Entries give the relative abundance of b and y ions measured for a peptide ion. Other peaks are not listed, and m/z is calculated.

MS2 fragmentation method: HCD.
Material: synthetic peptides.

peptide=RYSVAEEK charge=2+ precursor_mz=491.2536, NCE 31
| 147.113 | 51 | [y1];
| 276.155 | 40 | [y2];
| 289.158 | 2 | [b5²⁺];
| 353.680 | 2 | [b6²⁺];
| 405.198 | 3 | [y3];
| 407.204 | 2 | [b3];
| 476.235 | 9 | [y4];
| 506.272 | 16 | [b4];
| 577.309 | 33 | [b5];
| 662.336 | 4 | [y6];
| 706.352 | 100 | [b6];
| 825.399 | 5 | [y7];
| 835.394 | 51 | [b7]

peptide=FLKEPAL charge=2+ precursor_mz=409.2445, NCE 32
| 132.102 | 58 | [y1];
| 203.139 | 25 | [y2];
| 261.160 | 13 | [b2];
| 300.192 | 100 | [y3];
| 308.179 | 26 | [b5²⁺];
| 389.255 | 14 | [b3];
| 429.234 | 7 | [y4];
| 518.297 | 86 | [b4];
| 557.329 | 47 | [y5];
| 615.350 | 12 | [b5];
| 670.413 | 10 | [y6];
| 686.387 | 16 | [b6]

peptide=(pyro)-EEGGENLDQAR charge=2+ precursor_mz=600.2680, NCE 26
| 175.119 | 19 | [y1];
| 241.082 | 9 | [b2];
| 246.156 | 28 | [y2];
| 298.103 | 15 | [b3];
| 355.125 | 26 | [b4];
| 374.215 | 33 | [y3];
| 423.209 | 2 | [y7²⁺];
| 451.720 | 2 | [y8²⁺];
| 480.231 | 9 | [y9²⁺];
| 484.167 | 21 | [b5];
| 489.242 | 100 | [y4];
| 598.210 | 17 | [b6];
| 602.326 | 51 | [y5];
| 711.294 | 34 | [b7];
| 716.369 | 80 | [y6];
| 826.321 | 2 | [b8];
| 845.411 | 9 | [y7];
| 902.433 | 2 | [y8];
| 959.454 | 3 | [y9];
| 1025.417 | 3 | [b10]

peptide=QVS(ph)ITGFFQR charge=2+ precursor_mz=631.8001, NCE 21
| 175.119 | 10 | [y1];
| 228.134 | 22 | [b2];
| 303.178 | 13 | [y2];
| 395.133 | 5 | [b3];
| 450.246 | 38 | [y3];
| 508.217 | 3 | [b4];
| 518.237 | 3 | [y8²⁺];
| 567.771 | 3 | [y9²⁺];
| 597.314 | 15 | [y4];
| 609.264 | 4 | [b5];
| 654.336 | 73 | [y5];
| 755.383 | 100 | [y6];
| 813.354 | 2 | [b7];
| 868.468 | 10 | [y7];
| 1035.466 | 34 | [y8];
| 1088.481 | 1 | [b9];
| 1134.534 | 1 | [y9]

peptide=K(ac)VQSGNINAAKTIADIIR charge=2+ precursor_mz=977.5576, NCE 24
| 175.119 | 23 | [y1];
| 270.181 | 25 | [b2];
| 288.203 | 6 | [y2];
| 398.240 | 23 | [b3];
| 401.287 | 51 | [y3];
| 587.351 | 21 | [y5];
| 700.435 | 10 | [y6];
| 706.915 | 6 | [y13²⁺];
| 735.425 | 7 | [y14²⁺];
| 769.420 | 24 | [b7];
| 778.941 | 28 | [y15²⁺];
| 801.483 | 44 | [y7];
| 833.960 | 8 | [b16²⁺];
| 842.971 | 100 | [y16²⁺];
| 883.463 | 8 | [b8];
| 892.505 | 24 | [y17²⁺];
| 929.578 | 20 | [y8];
| 954.500 | 20 | [b9];
| 1000.615 | 39 | [y9];
| 1025.537 | 8 | [b10];
| 1071.652 | 11 | [y10];
| 1185.695 | 59 | [y11];
| 1469.844 | 20 | [y14];
| 1553.828 | 34 | [b15];
| 1556.875 | 39 | [y15];
| 1684.934 | 12 | [y16]

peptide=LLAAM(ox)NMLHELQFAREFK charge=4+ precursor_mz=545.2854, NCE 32
| 147.113 | 28 | [y1];
| 227.175 | 50 | [b2];
| 294.181 | 25 | [y2];
| 399.219 | 7 | [y6²⁺];
| 603.964 | 32 | [y14³⁺];
| 627.643 | 30 | [y15³⁺];
| 630.328 | 20 | [b6];
| 650.362 | 10 | [y5];
| 651.322 | 49 | [y16³⁺];
| 652.841 | 49 | [y10²⁺];
| 709.383 | 47 | [y11²⁺];
| 774.903 | 32 | [y12²⁺];
| 797.430 | 25 | [y6];
| 831.925 | 100 | [y13²⁺];
| 905.442 | 56 | [y14²⁺];
| 925.489 | 20 | [y7];
| 940.961 | 28 | [y15²⁺];
| 976.479 | 9 | [y16²⁺];
| 1038.573 | 17 | [y8];
| 1167.616 | 10 | [y9];
| 1304.675 | 10 | [y10]

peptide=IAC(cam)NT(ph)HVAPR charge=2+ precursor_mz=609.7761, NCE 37
| 175.119 | 37 | [y1];
| 185.128 | 24 | [b2];
| 272.172 | 80 | [y2];
| 290.172 | 14 | [y5²⁺];
| 343.209 | 100 | [y3];
| 345.159 | 15 | [b3];
| 442.277 | 63 | [y4];
| 517.716 | 10 | [y8²⁺];
| 553.234 | 26 | [y9²⁺];
| 579.336 | 70 | [y5]

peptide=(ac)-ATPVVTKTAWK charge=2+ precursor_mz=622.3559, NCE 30
| 147.113 | 8 | [y1];
| 215.103 | 9 | [b2];
| 312.155 | 4 | [b3];
| 333.192 | 7 | [y2];
| 404.229 | 3 | [y3];
| 411.224 | 6 | [b4];
| 417.248 | 3 | [y7²⁺];
| 466.782 | 4 | [y8²⁺];
| 505.277 | 7 | [y4];
| 510.292 | 2 | [b5];
| 515.308 | 100 | [y9²⁺];
| 565.832 | 20 | [y10²⁺];
| 633.372 | 5 | [y5];
| 734.420 | 20 | [y6];
| 833.488 | 30 | [y7];
| 911.520 | 1 | [b9];
| 932.556 | 10 | [y8];
| 1029.609 | 25 | [y9]

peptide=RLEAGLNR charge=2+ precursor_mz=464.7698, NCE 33
| 175.119 | 96 | [y1];
| 264.150 | 3 | [b5²⁺];
| 270.192 | 10 | [b2];
| 289.162 | 5 | [y2];
| 399.235 | 32 | [b3];
| 459.267 | 15 | [y4];
| 470.272 | 18 | [b4];
| 527.294 | 81 | [b5];
| 530.305 | 62 | [y5];
| 640.378 | 63 | [b6];
| 659.347 | 70 | [y6];
| 754.421 | 62 | [b7];
| 772.431 | 100 | [y7]

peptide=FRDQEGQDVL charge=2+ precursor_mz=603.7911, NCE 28
| 132.102 | 14 | [y1];
| 231.170 | 18 | [y2];
| 304.177 | 6 | [b2];
| 346.197 | 3 | [y3];
| 367.167 | 3 | [b6²⁺];
| 419.204 | 4 | [b3];
| 431.196 | 6 | [b7²⁺];
| 488.710 | 62 | [b8²⁺];
| 538.244 | 7 | [b9²⁺];
| 547.262 | 10 | [b4];
| 676.305 | 19 | [b5];
| 733.326 | 8 | [b6];
| 861.385 | 25 | [b7];
| 976.412 | 100 | [b8];
| 1075.480 | 16 | [b9]